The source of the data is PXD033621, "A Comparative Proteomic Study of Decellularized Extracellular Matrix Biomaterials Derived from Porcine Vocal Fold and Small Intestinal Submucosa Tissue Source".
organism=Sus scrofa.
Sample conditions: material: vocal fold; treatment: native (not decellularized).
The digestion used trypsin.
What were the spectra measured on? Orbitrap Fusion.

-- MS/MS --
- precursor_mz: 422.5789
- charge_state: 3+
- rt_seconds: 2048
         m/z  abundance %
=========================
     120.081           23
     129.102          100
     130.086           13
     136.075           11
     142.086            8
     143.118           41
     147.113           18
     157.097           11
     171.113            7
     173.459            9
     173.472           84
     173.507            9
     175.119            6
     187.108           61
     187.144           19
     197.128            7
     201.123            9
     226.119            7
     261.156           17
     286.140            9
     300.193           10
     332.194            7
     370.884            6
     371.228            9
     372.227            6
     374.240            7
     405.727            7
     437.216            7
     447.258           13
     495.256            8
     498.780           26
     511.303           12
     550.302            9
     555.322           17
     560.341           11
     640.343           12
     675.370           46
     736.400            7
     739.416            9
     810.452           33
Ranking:
- GVLK(+58.01)AVEHINK 75%
Neutral mass: 1264.715 Da
Marked peaks:
129.102	a2
130.086	y1-NH3
147.113	y1
157.097	b2
261.156	y2
371.228	internal LK(+58.01)A
374.240	y3
405.727	y7++
437.216	internal AVEH
498.780	y8++
511.303	y4
555.322	y9++
640.343	y5
739.416	y6
810.452	y7